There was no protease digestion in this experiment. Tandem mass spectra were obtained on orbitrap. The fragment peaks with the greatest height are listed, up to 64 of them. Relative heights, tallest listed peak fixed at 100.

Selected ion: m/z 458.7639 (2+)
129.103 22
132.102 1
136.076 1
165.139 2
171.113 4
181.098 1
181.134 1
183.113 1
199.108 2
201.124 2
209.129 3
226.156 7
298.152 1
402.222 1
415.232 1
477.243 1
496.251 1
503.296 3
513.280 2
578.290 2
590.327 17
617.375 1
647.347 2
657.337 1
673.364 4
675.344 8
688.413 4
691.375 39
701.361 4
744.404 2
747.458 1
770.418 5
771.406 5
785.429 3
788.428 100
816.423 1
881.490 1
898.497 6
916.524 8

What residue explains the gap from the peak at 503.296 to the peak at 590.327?
Difference 87.031, in line with serine (S) (residue mass 87.032).

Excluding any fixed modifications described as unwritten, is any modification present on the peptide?
None.

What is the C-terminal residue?
Leucine or isoleucine, L/I.

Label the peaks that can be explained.
y1 at 132.102, y5 at 503.296, y6 at 590.327, y7 at 691.375, y8 at 788.428, b2 at 226.156, b8 at 785.429, y2-H2O at 171.113, y4-NH3 at 415.232, y7-H2O at 673.364, y8-H2O at 770.418, y8-NH3 at 771.406, b2-NH3 at 209.129, b4-NH3 2+ at 199.108, parent at 916.524, PTSAR internal at 513.280

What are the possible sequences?
KPTSARSGL
Confidence: 99%

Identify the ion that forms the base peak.
m/z 788.428 is y8: the last 8 residues (PTSARSGL), charge 1+.